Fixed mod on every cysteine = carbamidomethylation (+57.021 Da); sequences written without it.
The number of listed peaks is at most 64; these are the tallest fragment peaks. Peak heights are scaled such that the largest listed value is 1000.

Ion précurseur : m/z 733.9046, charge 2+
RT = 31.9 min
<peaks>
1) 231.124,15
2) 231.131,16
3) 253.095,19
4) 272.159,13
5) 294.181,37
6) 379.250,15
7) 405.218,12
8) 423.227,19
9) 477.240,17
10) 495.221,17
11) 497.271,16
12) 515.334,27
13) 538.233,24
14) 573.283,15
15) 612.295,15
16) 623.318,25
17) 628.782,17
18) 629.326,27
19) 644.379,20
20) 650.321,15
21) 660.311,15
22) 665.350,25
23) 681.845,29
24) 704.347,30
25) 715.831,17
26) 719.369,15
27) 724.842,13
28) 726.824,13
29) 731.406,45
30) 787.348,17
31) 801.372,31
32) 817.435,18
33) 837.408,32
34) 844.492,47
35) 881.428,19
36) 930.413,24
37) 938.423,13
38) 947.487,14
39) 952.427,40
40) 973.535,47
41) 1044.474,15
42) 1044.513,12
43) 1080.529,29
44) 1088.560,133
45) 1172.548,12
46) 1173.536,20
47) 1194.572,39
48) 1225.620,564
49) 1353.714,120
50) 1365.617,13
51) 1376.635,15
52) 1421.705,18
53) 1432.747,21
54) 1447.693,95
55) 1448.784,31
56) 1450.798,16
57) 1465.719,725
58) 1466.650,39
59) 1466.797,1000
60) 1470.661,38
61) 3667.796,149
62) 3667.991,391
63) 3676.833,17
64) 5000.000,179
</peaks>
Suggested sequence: LKHDELSELNIR 0.99
Chemical formula: C63H107N19O21
Calculated monoisotopic mass: 1465.7889 Da
Mass error: +3.9 ppm
Explained intensity: 46%
Cleavages seen: 8 of 11
Annotation: 1466.797 = p; 1225.620 = y10; 1088.560 = y9; 1353.714 = y11; 844.492 = y7; 973.535 = y8; 731.406 = y6; 515.334 = y4; 623.318 = b5; 644.379 = y5; 495.221 = internal HDEL; 477.240 = b4-17; 379.250 = b3; 719.369 = b6-17

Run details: The material is from Adineta vaga. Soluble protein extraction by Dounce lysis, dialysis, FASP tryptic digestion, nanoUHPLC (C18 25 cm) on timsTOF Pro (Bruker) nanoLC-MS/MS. Recorded for this sample: material: whole animal soluble protein extract. The peptides result from digestion with trypsin. Instrument: timsTOF Pro.